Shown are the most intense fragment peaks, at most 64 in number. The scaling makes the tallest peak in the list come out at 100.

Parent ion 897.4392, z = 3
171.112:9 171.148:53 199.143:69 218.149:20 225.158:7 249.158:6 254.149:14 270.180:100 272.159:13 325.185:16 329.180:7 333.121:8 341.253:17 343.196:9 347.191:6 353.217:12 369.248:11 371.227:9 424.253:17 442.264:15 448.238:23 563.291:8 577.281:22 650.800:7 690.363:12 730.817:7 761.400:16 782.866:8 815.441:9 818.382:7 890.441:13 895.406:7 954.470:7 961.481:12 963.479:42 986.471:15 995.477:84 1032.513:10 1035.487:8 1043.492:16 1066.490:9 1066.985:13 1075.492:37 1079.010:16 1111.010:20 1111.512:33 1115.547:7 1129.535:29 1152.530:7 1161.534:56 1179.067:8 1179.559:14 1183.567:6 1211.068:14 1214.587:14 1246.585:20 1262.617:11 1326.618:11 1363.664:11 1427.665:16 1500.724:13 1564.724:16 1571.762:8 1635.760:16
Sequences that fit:
- VVAVTAC(cam)PTGVAHTFM(ox)AAEAIETEAK, 99%
Theoretical neutral mass: 2689.3091 Da
Precursor mass error: -5.0 ppm
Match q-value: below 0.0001
Fragment annotation: 270.180 is b3, 995.477 is y19++, 199.143 is b2, 1161.534 is y22++, 171.148 is a2, 963.479 is y19-CH4SO++, 1075.492 is y20++, 1111.512 is y21++ iso1, 1129.535 is y22-CH4SO++, 448.238 is y4, 577.281 is y5, 1111.010 is y21++, 1246.585 is y24++, 218.149 is y2, 341.253 is a4, 1079.010 is y21-CH4SO++, 1564.724 is y14, 1635.760 is y15, 1427.665 is y13, 761.400 is y7, 1043.492 is y20-CH4SO++, 986.471 is y19-H2O++, 1179.559 is y11, 1214.587 is y24-CH4SO++, 1211.068 is y23++, 254.149 is AVT-H2O internal, 1066.985 is y20-NH3++, 1500.724 is y14-CH4SO, 272.159 is AVT internal, 890.441 is y8, 961.481 is y9, 690.363 is y6, 1326.618 is y12, 369.248 is b4, 1262.617 is y12-CH4SO, 1363.664 is y13-CH4SO, 1032.513 is y10, 343.196 is AVTA internal, 171.112 is VA internal, 371.227 is VAVT internal, 1066.490 is y20-H2O++, 563.291 is PTGVAH internal, 782.866 is y14++, 1571.762 is y15-CH4SO, 1179.067 is y23-CH4SO++, 333.121 is TAC(cam) internal, 1152.530 is y22-H2O++, 1115.547 is y11-CH4SO, 818.382 is y15++, 329.180 is y3-H2O, 347.191 is y3

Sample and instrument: The digest was prepared with trypsin. MS2 spectra: HCD, acquired on Orbitrap Fusion Lumos.